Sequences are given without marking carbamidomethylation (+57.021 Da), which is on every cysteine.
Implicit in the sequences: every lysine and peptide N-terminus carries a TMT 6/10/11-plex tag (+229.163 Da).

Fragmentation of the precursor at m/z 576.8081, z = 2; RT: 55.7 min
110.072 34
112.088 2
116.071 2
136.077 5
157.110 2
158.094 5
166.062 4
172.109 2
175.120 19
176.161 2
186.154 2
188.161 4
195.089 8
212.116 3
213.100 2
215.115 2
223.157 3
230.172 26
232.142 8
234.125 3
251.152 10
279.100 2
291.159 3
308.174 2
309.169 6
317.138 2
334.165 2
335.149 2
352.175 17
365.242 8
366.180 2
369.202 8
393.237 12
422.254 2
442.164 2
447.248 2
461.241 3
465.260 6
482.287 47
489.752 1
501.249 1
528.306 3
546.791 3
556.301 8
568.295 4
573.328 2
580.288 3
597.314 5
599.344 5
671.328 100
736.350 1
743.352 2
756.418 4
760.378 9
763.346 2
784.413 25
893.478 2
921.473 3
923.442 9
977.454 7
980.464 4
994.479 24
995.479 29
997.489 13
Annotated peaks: 175.120 = y(1) +R, 232.142 = y(2) +G, 369.202 = y(3) +H, 482.287 = y(4) +I, 597.314 = y(5) +D, 760.378 = y(6) +Y, 393.237 = b(1) +Y, 556.301 = b(2) +Y, 671.328 = b(3) +D, 784.413 = b(4) +I, 921.473 = b(5) +H, 461.241 = b(5)++, 489.752 = b(6)++ +G, 157.110 = y(1)-H2O, 158.094 = y(1)-NH3, 215.115 = y(2)-NH3, 352.175 = y(3)-NH3, 465.260 = y(4)-NH3, 580.288 = y(5)-NH3, 743.352 = y(6)-NH3, 365.242 = a(1), 528.306 = a(2), 756.418 = a(4), 893.478 = a(5), 568.295 = p-NH3++, 195.089 = int(HG), 223.157 = int(IH-CO), 251.152 = int(IH), 279.100 = int(YD), 308.174 = int(IHG), 366.180 = int(DIH), 110.072 = Imm-H, 112.088 = Imm-R-NH3, 136.077 = Imm-Y, 230.172 = tag ion
Sequences that fit:
  YYDIHGR (secure, 99%)
PTMs: only the fixed ones
Molecular formula: C50[13C]4H78N13[15N]O14
Matched intensity: 73%
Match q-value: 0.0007
From protein: Aconitate hydratase domain protein (Dhaf_1133, B8FZW9)

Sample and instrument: Source species: Desulfitobacterium hafniense DCB-2. The sample: strain: DCB-2; material: cells; extract: OFF-Gel peptide fraction; fraction: 10. Proteins were cut into peptides with trypsin. Spectra were acquired by HCD fragmentation; the instrument was Orbitrap Fusion Lumos.